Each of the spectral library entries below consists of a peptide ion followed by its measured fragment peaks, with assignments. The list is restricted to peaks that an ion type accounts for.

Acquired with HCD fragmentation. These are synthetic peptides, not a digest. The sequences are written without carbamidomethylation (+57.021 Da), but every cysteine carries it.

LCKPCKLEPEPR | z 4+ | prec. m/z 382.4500
133.043 -- 9.6 immonium C(cam)
158.092 -- 2.8 y1-NH3
175.119 -- 22.9 y1
199.107 -- 4.4 EP-CO internal
227.104 -- 4.5 EP internal
230.095 -- 5.5 PC-CO internal
249.636 -- 12.3 y4++
254.162 -- 3.6 y2-H2O
255.144 -- 14.1 y2-NH3
258.090 -- 17.6 PC internal
272.171 -- 100.0 y2
274.122 -- 5.0 b2
289.133 -- 14.9 CK internal
385.193 -- 4.7 b3-NH3
386.185 -- 16.3 CKP internal
394.204 -- 3.8 b6++
401.215 -- 3.9 y3
480.259 -- 2.4 y4-H2O
481.257 -- 9.1 b4-H2O
498.266 -- 53.9 y4
514.766 -- 3.9 y8++
554.285 -- 4.5 y9-H2O++
563.291 -- 14.6 y9++
627.308 -- 11.7 y5
628.310 -- 14.6 b10++
722.380 -- 2.7 y6-H2O
725.362 -- 3.1 PCKLEP internal
740.394 -- 11.4 y6
868.485 -- 7.8 y7
1028.516 -- 3.0 y8
Confidence: near certain, 99%

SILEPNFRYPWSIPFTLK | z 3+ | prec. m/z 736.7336
129.103 -- 1.7 y1-H2O
147.113 -- 1.5 y1
173.128 -- 44.0 a2
201.123 -- 27.5 b2
215.139 -- 5.1 TL internal
227.175 -- 1.1 IL internal
243.134 -- 12.0 LE internal
260.197 -- 1.8 y2
296.197 -- 1.2 b3-H2O
314.207 -- 14.0 b3
328.166 -- 1.1 PFT-H2O internal
346.176 -- 1.2 PFT internal
361.244 -- 2.2 y3
415.255 -- 2.4 a4
425.240 -- 1.1 b4-H2O
443.250 -- 6.9 b4
544.809 -- 1.4 y9++
587.355 -- 1.1 y5-H2O
605.365 -- 15.7 y5
704.389 -- 1.1 y11++
718.450 -- 1.3 y6
777.926 -- 1.9 y12++
801.415 -- 1.2 b7
805.482 -- 4.8 y7
834.949 -- 2.0 y13++
835.451 -- 2.8 y13++ isotope
874.471 -- 1.3 y14-H2O++
874.965 -- 3.0 y14-NH3++
883.474 -- 100.0 y14++
938.990 -- 4.4 y15-H2O++
947.996 -- 21.7 y15++
996.032 -- 1.4 y16-NH3++
1004.538 -- 47.3 y16++
1088.614 -- 2.4 y9
1403.710 -- 2.6 b11
Confidence: near certain, 99%

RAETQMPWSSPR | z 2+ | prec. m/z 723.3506
112.086 -- 4.1 immonium R-NH3
157.107 -- 6.4 y1-H2O
175.120 -- 16.2 y1
255.145 -- 14.9 y2-NH3
272.171 -- 6.6 y2
357.186 -- 5.3 b3
586.293 -- 5.4 b5
689.336 -- 5.0 a6
700.311 -- 5.4 b6-NH3
714.348 -- 28.1 precursor-H2O++
714.838 -- 100.0 precursor-NH3++
717.328 -- 18.9 b6
729.363 -- 9.5 y6
860.403 -- 4.3 y7
988.463 -- 4.5 y8
1000.473 -- 5.3 b8
1072.498 -- 4.8 y9-NH3
1087.511 -- 4.7 b9
1089.521 -- 21.4 y9
1174.523 -- 11.6 b10
1218.557 -- 5.7 y10
1289.585 -- 9.6 y11
Confidence: near certain, 99%

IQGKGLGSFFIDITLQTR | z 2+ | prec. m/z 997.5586
175.119 -- 7.5 y1
186.124 -- 14.7 GK internal
225.123 -- 9.5 b2-NH3
242.150 -- 40.0 b2
276.167 -- 8.7 y2
299.171 -- 12.1 b3
314.182 -- 9.6 QGK internal
404.225 -- 15.0 y3
427.267 -- 15.5 b4
466.279 -- 5.7 b5-H2O
484.288 -- 18.1 b5
500.282 -- 6.5 y4-NH3
517.309 -- 13.5 y4
569.377 -- 9.1 a6
579.363 -- 4.5 b6-H2O
580.348 -- 3.5 b6-NH3
597.371 -- 36.4 b6
618.358 -- 24.5 y5
654.395 -- 12.1 b7
731.441 -- 39.2 y6
741.429 -- 6.4 b8
784.428 -- 3.3 y14++
846.469 -- 29.8 y7
848.475 -- 22.0 y15++
876.985 -- 100.0 y16++
888.494 -- 8.2 b9
932.011 -- 5.9 y17-H2O++
932.506 -- 21.3 y17-NH3++
941.015 -- 17.0 y17++
959.552 -- 21.7 y8
988.557 -- 35.4 precursor-H2O++
989.056 -- 56.9 precursor-H2O++ isotope
1035.561 -- 5.7 b10
1106.621 -- 36.6 y9
1148.648 -- 10.8 b11
1253.689 -- 26.8 y10
1263.673 -- 19.6 b12
1322.711 -- 3.7 y11-H2O
1340.717 -- 19.3 y11
1376.750 -- 9.5 b13
1397.742 -- 76.1 y12
1510.826 -- 16.1 y13
1567.846 -- 70.1 y14
1752.967 -- 20.9 y16
Confidence: near certain, 99%

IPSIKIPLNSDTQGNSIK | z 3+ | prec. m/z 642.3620
129.102 -- 1.9 y1-H2O
147.113 -- 2.0 y1
183.149 -- 7.4 a2
211.144 -- 10.4 b2
280.165 -- 1.4 b3-H2O
298.176 -- 2.3 b3
374.203 -- 2.2 y7++
375.249 -- 2.9 b7++
426.273 -- 1.6 PSIK internal
431.791 -- 2.5 b8++
442.303 -- 3.4 SIKI internal
475.234 -- 1.5 y9++
480.299 -- 3.1 b9-NH3++
488.816 -- 1.4 b9++
518.291 -- 5.6 y5
532.256 -- 1.8 y10++
539.355 -- 4.6 b5
589.842 -- 4.2 b11++
604.667 -- 100.0 y17+++
636.356 -- 18.4 precursor-H2O+++
636.689 -- 27.2 precursor-NH3+++
640.368 -- 1.5 b12++
646.354 -- 5.1 y6
652.439 -- 2.9 b6
747.399 -- 7.4 y7
757.913 -- 3.5 y14++
814.455 -- 3.2 y15++
848.968 -- 2.4 y16-H2O++
849.460 -- 3.1 y16-NH3++
857.971 -- 26.0 y16++
862.424 -- 4.7 y8
862.583 -- 1.4 b8
897.499 -- 1.4 y17-H2O++
897.990 -- 1.9 y17-NH3++
906.497 -- 22.2 y17++
949.457 -- 6.1 y9
1063.501 -- 4.0 y10
1273.644 -- 5.6 y12
Confidence: near certain, 99%